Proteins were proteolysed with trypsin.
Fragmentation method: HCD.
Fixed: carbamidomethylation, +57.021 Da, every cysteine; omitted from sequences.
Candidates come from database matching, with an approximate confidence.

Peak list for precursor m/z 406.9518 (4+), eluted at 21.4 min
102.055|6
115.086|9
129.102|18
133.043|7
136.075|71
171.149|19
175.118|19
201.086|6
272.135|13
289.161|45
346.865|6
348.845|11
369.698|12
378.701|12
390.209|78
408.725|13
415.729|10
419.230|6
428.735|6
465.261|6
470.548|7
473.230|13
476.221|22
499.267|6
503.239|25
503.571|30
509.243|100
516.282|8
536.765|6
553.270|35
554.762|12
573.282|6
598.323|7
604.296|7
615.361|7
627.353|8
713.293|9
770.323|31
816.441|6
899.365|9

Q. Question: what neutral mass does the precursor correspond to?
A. In daltons, 1623.778, from (m/z − 1.00728) × 4.

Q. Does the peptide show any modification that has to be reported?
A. No, nothing to report.

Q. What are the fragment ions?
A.
175.12	y1 +R
289.16	y2 +N
390.21	y3 +T
553.27	y4 +Y
770.32	y6 +GC
899.37	y7 +E
476.22	y11 3+
509.24	y12 3+ +V
598.32	b5
536.77	b9 2+
272.14	y2-NH3
419.23	b7-H2O 2+
171.15	a2
102.06	E immonium
133.04	C(cam) immonium
136.08	Y immonium

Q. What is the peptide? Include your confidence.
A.
  VVRENKEGCYTNR: 99%

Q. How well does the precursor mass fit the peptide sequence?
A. Taking 406.9520 as the calculated m/z, the error equals -0.4 ppm.

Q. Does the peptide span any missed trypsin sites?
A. Missed after R3 and K6; count 2.

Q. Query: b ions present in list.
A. b5 and b9.

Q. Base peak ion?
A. The peak at m/z 509.243 is y12 3+: the last 12 residues (VRENKEGCYTNR), charge 3+.